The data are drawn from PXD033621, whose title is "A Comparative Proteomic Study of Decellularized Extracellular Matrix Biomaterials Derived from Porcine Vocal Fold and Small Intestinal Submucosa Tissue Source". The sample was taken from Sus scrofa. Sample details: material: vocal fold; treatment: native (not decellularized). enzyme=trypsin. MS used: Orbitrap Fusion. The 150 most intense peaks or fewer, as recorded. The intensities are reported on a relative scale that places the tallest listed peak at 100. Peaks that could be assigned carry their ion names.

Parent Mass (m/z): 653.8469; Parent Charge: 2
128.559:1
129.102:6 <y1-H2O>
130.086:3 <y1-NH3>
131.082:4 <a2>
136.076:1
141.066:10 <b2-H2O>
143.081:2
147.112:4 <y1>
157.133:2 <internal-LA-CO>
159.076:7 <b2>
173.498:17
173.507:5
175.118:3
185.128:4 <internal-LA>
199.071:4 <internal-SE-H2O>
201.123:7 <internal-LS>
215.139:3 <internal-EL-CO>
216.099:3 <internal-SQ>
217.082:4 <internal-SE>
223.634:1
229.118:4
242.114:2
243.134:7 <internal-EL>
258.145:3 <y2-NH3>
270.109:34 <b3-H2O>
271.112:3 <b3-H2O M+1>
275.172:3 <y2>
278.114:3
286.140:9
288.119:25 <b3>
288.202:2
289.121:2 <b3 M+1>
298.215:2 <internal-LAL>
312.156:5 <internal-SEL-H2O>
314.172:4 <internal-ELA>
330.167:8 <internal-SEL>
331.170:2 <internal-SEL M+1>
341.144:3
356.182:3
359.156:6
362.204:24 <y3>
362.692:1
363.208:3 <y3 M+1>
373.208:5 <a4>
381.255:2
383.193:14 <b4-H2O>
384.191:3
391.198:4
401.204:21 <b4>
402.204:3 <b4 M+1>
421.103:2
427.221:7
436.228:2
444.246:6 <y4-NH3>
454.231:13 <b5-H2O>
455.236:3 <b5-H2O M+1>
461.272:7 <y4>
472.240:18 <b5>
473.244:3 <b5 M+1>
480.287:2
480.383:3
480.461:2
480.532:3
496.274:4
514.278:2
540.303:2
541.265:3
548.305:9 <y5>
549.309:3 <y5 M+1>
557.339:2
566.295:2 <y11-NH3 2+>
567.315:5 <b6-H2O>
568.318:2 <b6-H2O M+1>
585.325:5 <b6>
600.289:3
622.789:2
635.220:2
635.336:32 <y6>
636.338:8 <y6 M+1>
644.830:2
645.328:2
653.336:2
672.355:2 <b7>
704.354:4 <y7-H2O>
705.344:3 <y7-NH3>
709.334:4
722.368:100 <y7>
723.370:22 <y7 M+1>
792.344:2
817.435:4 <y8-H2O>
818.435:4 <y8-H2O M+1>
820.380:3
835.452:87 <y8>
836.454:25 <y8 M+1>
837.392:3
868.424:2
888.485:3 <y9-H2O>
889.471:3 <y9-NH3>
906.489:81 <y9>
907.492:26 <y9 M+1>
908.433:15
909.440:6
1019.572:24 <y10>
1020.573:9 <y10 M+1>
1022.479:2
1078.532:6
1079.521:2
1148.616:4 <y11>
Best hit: ASELALSSSVSQK, probability 99%
Precursor error: +1.3 ppm
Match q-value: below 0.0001
Stretches of unproven order: A1-S2
Probable second peptide in the scan: DLGLAQDSATSTK/2 at m/z 653.83, with 229.118 (b2) | 286.140 (b3) | 709.334 (y7) | 837.392 (y8) | 908.433 (y9) | 1078.532 (y11)